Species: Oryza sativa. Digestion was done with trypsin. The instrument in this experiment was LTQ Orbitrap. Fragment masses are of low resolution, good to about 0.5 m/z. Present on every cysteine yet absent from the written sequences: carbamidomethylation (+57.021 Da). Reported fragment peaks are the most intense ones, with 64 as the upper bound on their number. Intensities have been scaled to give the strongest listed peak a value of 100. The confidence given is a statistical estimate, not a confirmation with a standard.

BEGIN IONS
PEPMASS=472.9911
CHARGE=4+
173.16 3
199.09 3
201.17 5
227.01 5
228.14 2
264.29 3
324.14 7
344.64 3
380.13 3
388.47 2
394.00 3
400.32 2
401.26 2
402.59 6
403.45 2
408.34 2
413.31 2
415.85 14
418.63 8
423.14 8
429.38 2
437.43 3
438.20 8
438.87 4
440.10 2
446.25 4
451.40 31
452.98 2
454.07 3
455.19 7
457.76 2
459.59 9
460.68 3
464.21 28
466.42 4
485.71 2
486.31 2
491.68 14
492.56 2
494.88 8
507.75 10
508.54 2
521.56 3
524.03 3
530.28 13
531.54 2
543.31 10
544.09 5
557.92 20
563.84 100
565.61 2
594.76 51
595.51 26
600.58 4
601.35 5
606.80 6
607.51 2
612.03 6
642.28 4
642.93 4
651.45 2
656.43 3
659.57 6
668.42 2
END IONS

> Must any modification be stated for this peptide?
No, none.

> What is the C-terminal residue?
R (arginine).

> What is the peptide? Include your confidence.
1) AETDHLHALAAAGGGEGRR - high

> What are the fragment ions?
y17^3 = 563.84, y10^2 = 451.40, y9^2 = 415.85, y15^3 = 491.68, b10^2 or y16^3 = 530.28, y11^2 = 507.75, y12^2 = 543.31, b9^2 = 494.88, b2 = 201.17

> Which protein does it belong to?
Cinnamoyl-CoA reductase (OJ1754_E06.1, A0A0P0W4P1), residues 49 to 67.

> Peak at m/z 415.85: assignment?
Identity of m/z 415.85: y9^2 - the last 9 residues (AAGGGEGRR), charge 2+.